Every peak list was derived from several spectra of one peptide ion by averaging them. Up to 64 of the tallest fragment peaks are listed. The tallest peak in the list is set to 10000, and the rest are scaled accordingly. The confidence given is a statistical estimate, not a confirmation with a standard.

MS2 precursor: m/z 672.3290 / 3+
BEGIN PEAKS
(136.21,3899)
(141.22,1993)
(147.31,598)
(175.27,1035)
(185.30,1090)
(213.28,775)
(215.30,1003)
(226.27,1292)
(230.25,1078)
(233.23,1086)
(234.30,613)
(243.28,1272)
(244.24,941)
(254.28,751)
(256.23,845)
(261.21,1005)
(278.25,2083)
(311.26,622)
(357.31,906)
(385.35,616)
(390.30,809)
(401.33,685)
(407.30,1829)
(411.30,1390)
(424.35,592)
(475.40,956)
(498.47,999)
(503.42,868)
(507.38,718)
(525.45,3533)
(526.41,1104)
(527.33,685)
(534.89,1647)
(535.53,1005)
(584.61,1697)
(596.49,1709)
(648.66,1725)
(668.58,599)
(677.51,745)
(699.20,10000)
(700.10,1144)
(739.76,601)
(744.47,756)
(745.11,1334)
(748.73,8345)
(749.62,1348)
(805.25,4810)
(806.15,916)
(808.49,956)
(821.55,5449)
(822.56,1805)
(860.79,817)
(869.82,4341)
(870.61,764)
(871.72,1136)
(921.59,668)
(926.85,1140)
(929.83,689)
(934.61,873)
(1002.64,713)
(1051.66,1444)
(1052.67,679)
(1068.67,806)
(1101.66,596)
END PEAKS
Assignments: 147.31 -> y1, 525.45 -> y5, 596.49 -> y6, 821.55 -> y8, 745.11 -> y13^2+, 871.72 -> y16^2+, 507.38 -> y5-H2O, 141.22 -> b2-H2O, 256.23 -> b3-H2O, 934.61 -> y9 or b9, 136.21 -> immonium Y, 526.41 -> y5 13C, 822.56 -> y8 13C
Proposed sequence: GTDPGVMIYM(+15.99)LPQAPGHSK, low, 55% / GTDPGVM(+15.99)IYMLPQAPGHSK, low, 45%
Localization is not certain.

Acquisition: Sample origin: Zea mays. How were the ions fragmented? By HCD. Fragment masses are of low resolution, good to about 0.5 m/z.